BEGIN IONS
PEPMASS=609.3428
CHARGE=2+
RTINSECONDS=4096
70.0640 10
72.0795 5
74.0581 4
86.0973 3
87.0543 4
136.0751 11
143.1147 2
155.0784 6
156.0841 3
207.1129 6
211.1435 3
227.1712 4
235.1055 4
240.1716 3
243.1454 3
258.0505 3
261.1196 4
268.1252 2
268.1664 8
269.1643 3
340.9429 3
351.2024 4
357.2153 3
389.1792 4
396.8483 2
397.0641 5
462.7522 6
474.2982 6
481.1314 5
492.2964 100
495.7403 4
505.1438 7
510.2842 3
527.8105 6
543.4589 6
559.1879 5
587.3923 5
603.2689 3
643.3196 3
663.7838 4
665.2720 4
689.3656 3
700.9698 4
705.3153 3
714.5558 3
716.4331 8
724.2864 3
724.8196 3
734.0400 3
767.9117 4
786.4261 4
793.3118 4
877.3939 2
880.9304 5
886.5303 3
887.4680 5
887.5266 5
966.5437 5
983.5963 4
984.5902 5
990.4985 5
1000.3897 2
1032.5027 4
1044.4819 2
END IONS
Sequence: YAPGIEIISVR
Probability correct: 90%
Next best: none
Modifications: none | Formula: C56H92N14O16 | Monoisotopic mass: 1216.6816 Da | Matched intensity: 52% | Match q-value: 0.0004 | From protein: Band 7 domain-containing protein (L484_026416, W9QNV7) | Residues: 196-206
Peaks accounted for:
  474.2982 y4
  587.3923 y5 +I
  716.4331 y6 +E
  886.5303 y8 +GI
  983.5963 y9 +P
  492.2964 y9²⁺
  527.8105 y10²⁺ +A
  235.1055 b2 +YA
  389.1792 b4 +PG
  966.5437 y9-NH3
  207.1129 a2
  268.1664 int. PGI
  70.0640 Imm-P
  72.0795 Imm-V
  86.0973 Imm-L/I
  136.0751 Imm-Y

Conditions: Source species: Morus alba. Recorded for this sample: material: suspension culture cells; extract: total protein, phenol extraction, tryptic digest. Digestion protease: trypsin. Note that the data were acquired on 6550 iFunnel Q-TOF LC/MS with CID fragmentation.